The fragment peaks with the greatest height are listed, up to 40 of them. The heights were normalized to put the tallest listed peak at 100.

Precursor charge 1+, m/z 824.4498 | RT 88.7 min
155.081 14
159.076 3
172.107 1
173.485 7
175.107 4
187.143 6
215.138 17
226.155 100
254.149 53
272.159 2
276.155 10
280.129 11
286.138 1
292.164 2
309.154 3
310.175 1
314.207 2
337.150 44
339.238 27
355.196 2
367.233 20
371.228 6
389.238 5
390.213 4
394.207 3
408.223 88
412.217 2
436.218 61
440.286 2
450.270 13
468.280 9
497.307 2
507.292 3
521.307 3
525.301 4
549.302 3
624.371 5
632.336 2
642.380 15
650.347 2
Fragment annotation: [(175.107, "y2+ +GV"), (276.155, "y3+ +T"), (389.238, "y4+ +I"), (642.380, "y7+ +PGV"), (280.129, "b3+ +[-17.0265]-QAP"), (337.150, "b4+ +G"), (436.218, "b5+ +V"), (549.302, "b6+ +I"), (650.347, "b7+ +T"), (371.228, "y4-H2O+"), (624.371, "y7-H2O+"), (632.336, "b7-H2O+"), (155.081, "a2+"), (309.154, "a4+"), (408.223, "a5+"), (521.307, "a6+"), (254.149, "internal PGV"), (272.159, "internal ITG"), (314.207, "internal VIT"), (367.233, "internal PGVI"), (468.280, "internal PGVIT"), (525.301, "internal PGVITG")]
Top hit: [-17.0265]-QAPGVITGV (99%)
Modifications: cyclisation to pyroglutamate on the N-terminus; Mass error: -1.8 ppm; Backbone bonds with an ion: 6 of 8; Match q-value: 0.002; From protein: Poly(U)-binding-splicing factor PUF60 (PUF60, Q9UHX1); Location: 375-383; Precursor neutral mass: 823.443 Da; Residues the ladder does not order: Q1-A2, G8-V9

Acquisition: This one is from Homo sapiens. Enzyme field: none; sample not digested. The data come from Orbitrap Fusion.